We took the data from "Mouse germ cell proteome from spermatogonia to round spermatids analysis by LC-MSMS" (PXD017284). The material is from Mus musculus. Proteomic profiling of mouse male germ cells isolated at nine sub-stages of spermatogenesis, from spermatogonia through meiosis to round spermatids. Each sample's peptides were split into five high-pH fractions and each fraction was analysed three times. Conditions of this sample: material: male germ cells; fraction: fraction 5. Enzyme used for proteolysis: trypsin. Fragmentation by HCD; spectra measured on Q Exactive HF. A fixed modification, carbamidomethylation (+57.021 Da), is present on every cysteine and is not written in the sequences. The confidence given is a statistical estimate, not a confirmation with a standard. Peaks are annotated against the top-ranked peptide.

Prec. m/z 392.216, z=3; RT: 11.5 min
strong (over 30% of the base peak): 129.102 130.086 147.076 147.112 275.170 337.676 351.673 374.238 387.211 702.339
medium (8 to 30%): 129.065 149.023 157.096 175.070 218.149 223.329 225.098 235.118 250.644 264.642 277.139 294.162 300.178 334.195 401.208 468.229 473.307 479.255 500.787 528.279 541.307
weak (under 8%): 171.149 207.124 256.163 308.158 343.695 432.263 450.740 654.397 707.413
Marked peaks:
y1-H2O+	129.102
y1-NH3+	130.086
y1+	147.112
b6++	351.673
b6+	702.339
y3+	275.170
a2+	147.076
y4+	374.238
b7++	401.208
PH internal	235.118
y9++	500.787
GA internal	129.065
HRPH internal	528.279
y2+	218.149
b4+	468.229
y5+	473.307
b2+	175.070
y9+++	334.195
SH internal	225.098
b9++	479.255
VG internal	157.096
PH-CO internal	207.124
y7+	707.413
b8++	450.740
y8++	432.263
VVG internal	256.163
Sequence: SSHRPHVVGAK
Confidence in the match: confident, 99%
Modifications: none
Chemical formula: C50H83N19O14
Monoisotopic mass: 1173.6367 Da
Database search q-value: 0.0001
Observed mass: 1173.626 Da
Order not shown by the fragments: P5-H6